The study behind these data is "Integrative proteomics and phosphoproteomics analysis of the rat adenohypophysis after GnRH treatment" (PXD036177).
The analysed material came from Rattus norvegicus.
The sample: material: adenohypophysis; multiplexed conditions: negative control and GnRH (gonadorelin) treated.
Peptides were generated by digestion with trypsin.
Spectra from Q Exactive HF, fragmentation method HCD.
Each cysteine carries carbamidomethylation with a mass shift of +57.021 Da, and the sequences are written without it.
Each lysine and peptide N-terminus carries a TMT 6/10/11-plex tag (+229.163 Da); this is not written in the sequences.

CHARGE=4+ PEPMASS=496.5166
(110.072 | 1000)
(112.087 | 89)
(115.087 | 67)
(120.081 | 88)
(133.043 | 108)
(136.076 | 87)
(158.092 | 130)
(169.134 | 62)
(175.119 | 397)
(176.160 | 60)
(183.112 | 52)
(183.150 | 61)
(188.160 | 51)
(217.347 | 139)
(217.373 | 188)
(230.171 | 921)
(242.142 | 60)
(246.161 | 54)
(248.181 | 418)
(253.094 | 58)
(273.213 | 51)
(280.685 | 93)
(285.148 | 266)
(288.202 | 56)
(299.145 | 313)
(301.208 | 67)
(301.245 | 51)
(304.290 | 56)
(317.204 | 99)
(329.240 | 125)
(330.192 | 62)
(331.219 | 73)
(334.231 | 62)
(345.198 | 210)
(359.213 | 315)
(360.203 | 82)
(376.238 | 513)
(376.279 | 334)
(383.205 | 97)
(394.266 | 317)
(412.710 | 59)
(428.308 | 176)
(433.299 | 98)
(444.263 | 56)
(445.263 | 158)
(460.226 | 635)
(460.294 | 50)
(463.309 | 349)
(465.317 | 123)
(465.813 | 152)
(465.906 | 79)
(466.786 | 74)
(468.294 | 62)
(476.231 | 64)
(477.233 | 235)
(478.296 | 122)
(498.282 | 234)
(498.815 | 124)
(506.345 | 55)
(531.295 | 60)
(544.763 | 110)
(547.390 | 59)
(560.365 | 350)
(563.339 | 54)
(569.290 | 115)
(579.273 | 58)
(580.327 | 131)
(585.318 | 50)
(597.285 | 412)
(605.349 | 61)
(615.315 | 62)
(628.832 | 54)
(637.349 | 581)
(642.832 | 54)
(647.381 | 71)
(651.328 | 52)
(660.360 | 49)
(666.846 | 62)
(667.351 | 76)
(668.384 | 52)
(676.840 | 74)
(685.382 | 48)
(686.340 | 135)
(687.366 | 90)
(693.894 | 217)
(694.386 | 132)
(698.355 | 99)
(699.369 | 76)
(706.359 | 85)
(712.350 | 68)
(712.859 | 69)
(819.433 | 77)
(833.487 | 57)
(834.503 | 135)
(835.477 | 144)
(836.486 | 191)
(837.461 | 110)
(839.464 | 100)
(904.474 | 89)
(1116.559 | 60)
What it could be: {"N[Deamidated]DHLNVRPSCPSK": 0.99}
Elemental formula: C78[13C]8H141N23[15N]2O26S
Precursor mass error: -1.8 ppm
Share of listed intensity explained: 43%
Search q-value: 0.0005
Peak annotations: 110.07 Imm-H | 230.17 intact tag | 460.23 b2+ | 637.35 y9++ | 597.29 b3+ | 560.37 y3+ | 463.31 y2+ | 376.28 y1+ | 299.15 b3++ | 693.89 y10++ | 345.20 b1+ | 580.33 y8++ | 569.29 a3+ | 133.04 Imm-C(cam) | 317.20 a1+ | 280.69 y3++ | 112.09 Imm-R-NH3 | 904.47 y6+ | 712.86 b10++ iso1 | 712.35 b10++ | 531.30 b7-H2O++ | 412.71 b5++ | 579.27 b3-H2O+ | 628.83 y9-NH3++ | 685.38 y10-NH3++